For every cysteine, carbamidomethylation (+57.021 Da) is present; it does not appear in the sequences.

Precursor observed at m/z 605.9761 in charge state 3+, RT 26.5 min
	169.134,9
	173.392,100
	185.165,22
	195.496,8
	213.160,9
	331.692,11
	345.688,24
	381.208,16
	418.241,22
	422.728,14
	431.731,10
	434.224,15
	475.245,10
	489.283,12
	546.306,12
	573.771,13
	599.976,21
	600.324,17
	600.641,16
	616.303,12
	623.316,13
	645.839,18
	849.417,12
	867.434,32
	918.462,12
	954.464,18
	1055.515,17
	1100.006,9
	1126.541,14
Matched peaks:
623.316,y5
867.434,y7
434.224,y7++
954.464,y8
1055.515,y9
1126.541,y10
345.688,b6++
381.208,b7++
431.731,b8++
475.245,b9++
849.417,y7-H2O
422.728,b8-H2O++
599.976,precursor-H2O+++
Assignment: ERGPLHATSPFYGIDR
Match probability: 0.90
Also possible: none
Modifications: none
Formula: C81H122N24O24
Matched intensity: 42%
Bonds covered: 5 of 15
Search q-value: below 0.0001
Protein: Ubiquinone biosynthesis O-methyltransferase (ubiG2, A0A0D8FUY8)
Measured neutral mass: 1814.906 Da

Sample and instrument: This sample is of Ferrimicrobium acidiphilum DSM 19497 origin. Sample conditions: run type: fraction series; strain: DSM 19497; material: cells; fraction: basic reverse phase fraction 10. enzyme=trypsin. Spectra from Orbitrap Fusion, fragmentation method HCD.